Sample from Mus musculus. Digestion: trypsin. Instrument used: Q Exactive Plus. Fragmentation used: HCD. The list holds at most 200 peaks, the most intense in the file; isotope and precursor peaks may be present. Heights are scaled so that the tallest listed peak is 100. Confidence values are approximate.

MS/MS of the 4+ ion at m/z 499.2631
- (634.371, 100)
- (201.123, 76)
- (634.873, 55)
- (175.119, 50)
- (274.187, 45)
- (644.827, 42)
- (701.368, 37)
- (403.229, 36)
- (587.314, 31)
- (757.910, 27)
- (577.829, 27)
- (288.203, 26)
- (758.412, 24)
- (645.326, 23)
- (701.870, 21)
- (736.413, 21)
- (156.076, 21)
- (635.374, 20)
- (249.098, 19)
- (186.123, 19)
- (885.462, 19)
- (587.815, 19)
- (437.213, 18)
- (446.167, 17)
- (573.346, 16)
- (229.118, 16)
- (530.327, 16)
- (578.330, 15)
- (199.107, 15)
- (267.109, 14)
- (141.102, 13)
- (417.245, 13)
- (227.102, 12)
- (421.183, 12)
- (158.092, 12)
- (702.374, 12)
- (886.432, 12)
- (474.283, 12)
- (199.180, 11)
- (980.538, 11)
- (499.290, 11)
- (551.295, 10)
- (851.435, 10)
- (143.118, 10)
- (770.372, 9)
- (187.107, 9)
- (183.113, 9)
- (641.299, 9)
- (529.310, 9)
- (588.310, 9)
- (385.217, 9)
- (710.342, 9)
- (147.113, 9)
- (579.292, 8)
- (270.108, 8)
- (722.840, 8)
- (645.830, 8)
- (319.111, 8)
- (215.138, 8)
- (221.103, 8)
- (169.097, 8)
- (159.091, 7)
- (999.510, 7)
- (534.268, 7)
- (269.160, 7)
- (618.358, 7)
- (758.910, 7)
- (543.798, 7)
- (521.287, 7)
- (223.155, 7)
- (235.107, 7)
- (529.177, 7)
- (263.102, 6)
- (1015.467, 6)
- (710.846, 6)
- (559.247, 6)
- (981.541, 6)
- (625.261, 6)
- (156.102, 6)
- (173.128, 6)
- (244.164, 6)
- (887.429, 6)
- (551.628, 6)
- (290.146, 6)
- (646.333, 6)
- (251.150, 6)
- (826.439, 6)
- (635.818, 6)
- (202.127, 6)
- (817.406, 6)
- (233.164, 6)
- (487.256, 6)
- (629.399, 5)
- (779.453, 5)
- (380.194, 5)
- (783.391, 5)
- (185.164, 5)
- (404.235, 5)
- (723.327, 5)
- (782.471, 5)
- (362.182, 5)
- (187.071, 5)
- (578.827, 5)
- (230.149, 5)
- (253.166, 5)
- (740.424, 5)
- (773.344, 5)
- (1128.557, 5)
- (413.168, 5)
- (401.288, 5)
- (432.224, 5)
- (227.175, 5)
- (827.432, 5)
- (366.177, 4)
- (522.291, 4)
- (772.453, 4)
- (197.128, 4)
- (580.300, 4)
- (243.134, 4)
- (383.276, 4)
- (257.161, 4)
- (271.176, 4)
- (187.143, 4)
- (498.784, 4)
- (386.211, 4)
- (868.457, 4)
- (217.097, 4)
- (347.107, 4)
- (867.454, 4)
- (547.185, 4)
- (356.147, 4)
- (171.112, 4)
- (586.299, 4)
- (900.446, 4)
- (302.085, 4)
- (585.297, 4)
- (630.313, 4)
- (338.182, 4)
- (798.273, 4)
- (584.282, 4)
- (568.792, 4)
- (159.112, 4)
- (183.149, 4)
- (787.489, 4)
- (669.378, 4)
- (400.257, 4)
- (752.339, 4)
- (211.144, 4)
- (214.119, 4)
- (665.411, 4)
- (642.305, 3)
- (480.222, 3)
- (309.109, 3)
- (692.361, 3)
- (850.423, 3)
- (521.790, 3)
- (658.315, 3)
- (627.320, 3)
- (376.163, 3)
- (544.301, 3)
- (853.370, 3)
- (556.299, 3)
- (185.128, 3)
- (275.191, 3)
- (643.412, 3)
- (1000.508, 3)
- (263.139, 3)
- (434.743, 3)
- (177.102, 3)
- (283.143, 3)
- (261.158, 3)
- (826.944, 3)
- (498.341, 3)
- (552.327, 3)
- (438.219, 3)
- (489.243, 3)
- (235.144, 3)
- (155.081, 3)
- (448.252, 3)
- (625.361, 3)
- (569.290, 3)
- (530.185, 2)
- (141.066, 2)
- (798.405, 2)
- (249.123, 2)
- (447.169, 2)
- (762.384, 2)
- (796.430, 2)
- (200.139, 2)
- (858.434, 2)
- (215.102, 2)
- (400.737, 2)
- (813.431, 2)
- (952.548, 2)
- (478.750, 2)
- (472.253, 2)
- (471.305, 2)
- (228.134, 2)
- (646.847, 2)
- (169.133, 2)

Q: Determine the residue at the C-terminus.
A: Arginine [R].

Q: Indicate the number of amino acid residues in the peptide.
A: Residue count: 17.

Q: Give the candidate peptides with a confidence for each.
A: NVEHIIDSLRDEGIEVR
Match confidence: high, 99%
Alternatives: none

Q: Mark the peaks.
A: {"175.119": "y1", "274.187": "y2", "403.229": "y3", "817.406": "y7", "487.256": "y8^2", "543.798": "y9^2", "587.314": "y10^2", "644.827": "y11^2", "701.368": "y12^2", "757.910": "y13^2", "826.439": "y14^2", "551.295": "y14^3", "214.119": "b2", "480.222": "b4", "158.092": "y1-17", "257.161": "y2-17", "385.217": "y3-18", "635.818": "y11-18^2", "692.361": "y12-18^2", "186.123": "a2", "362.182": "internal EHI-18", "366.177": "internal VEH", "380.194": "internal EHI", "472.253": "internal DSLR", "275.191": "y2+i", "404.235": "y3+i", "544.301": "y9^2+i", "551.628": "y14^3+i", "587.815": "y10^2+i", "645.326": "y11^2+i", "645.830": "y11^2+2i", "646.333": "y11^2+3i", "701.870": "y12^2+i", "702.374": "y12^2+2i", "758.412": "y13^2+i", "758.910": "y13^2+2i", "826.944": "y14^2+i"}

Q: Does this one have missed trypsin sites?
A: Count: 1. Location: after R10.